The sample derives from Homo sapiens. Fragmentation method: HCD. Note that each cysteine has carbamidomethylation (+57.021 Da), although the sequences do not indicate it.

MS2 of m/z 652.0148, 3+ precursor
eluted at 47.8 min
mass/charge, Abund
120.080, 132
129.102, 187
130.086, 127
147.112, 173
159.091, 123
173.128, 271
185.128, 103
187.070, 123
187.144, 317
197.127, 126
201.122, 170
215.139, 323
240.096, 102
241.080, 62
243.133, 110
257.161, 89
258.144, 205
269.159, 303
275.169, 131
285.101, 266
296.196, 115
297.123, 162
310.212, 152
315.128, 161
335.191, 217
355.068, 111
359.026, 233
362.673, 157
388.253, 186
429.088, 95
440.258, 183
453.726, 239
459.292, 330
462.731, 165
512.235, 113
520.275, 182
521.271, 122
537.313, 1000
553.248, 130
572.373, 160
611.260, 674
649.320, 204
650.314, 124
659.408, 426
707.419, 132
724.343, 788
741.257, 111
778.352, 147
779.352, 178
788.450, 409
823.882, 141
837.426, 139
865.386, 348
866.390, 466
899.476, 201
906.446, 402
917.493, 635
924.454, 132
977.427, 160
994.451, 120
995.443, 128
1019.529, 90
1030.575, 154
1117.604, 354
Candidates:
* HM(ox)PTQLLSIEESLALQK	very strong, 99%
Mods: oxidation on M2; Molecular formula: C85H144N22O28S; Calculated monoisotopic mass: 1953.0241 Da; Precursor mass error: -0.8 ppm; Species: Homo sapiens; Measured neutral mass: 1953.023 Da
Interpreted peaks:
y1-18	129.102
y1-17	130.086
y1	147.112
int LS-28	173.128
int LA	185.128
int LS	201.122
int IE-28	215.139
int IE	243.133
y2-18	257.161
y2-17	258.144
y2	275.169
b2	285.101
b5-18^2+	297.123
b6^2+	362.673
y3	388.253
b8-18^2+	453.726
y4	459.292
b8^2+	462.731
y5	572.373
b5	611.260
y6	659.408
b6	724.343
y7	788.450
b7	837.426
y8-18	899.476
b8-18	906.446
y8	917.493
b8	924.454
b9-18	1019.529
y9	1030.575
y10	1117.604